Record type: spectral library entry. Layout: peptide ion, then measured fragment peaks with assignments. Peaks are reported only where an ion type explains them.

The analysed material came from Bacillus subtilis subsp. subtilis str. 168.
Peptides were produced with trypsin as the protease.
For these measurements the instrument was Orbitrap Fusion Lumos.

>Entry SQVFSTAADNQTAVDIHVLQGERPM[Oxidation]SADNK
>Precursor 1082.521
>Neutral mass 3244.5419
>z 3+
      Peak        M/Z  abundance      label
===========================================
         1     120.08         38      Imm-F
         2     188.10         31         a2
         3     199.07         49      b2-17
         4     216.10       1000         b2
         5     261.16         99         y2
         6     298.14         34      b3-17
         7     315.17        586         b3
         8     334.18         29 internal-VFS
         9     434.24         65         a4
        10     462.23        160         b4
        11     531.26         31      b5-18
        12     549.27         48         b5
        13     624.79         29     y11^2+
        14     632.30         47      b6-18
        15     650.32         33         b6
        16     681.33         59     y12^2+
        17     703.34         51      b7-18
        18     721.35         66         b7
        19     778.34         41         y7
        20     792.39         76         b8
        21     799.39         57     y14^2+
        22     855.93         65     y15^2+
        23     913.45         43     y16^2+
        24     913.95         74 y16^2+ iso1
        25     962.98         37     y17^2+
        26     977.80         50     y27^3+
        27     978.13        105 y27^3+ iso1
        28     998.50         75     y18^2+
        29    1010.82        110     y28^3+
        30    1040.50         48  y19-17^2+
        31    1049.02         67     y19^2+
        32    1056.51         53     y10-64
        33    1076.52        106 precursor-18^3+
        34    1113.05         39     y20^2+
        35    1120.51         40        y10
        36    1149.51         31        b11
        37    1170.07        181     y21^2+
        38    1219.08         61  y22-17^2+
        39    1227.59        181     y22^2+
        40    1228.09        337 y22^2+ iso1
        41    1231.10         70  y23-64^2+
        42    1248.56         33        y11
        43    1254.59         64  y23-17^2+
        44    1263.11        388     y23^2+
        45    1290.11         48  y24-17^2+
        46    1297.65         43     y12-64
        47    1298.63        242     y24^2+
        48    1349.15        250     y25^2+
        49    1360.66         65  y26-64^2+
        50    1383.66         48  y26-18^2+
        51    1392.67        304     y26^2+
        52    1434.19         53  y27-64^2+
        53    1434.70        115 y27-64^2+ iso1
        54    1466.20        287     y27^2+
        55    1493.21         34     b28^2+
        56    1507.22         32  y28-17^2+
        57    1515.73        106     y28^2+
        58    1597.77         36        y14
        59    1710.86         42        y15
Confidence: very high, 99%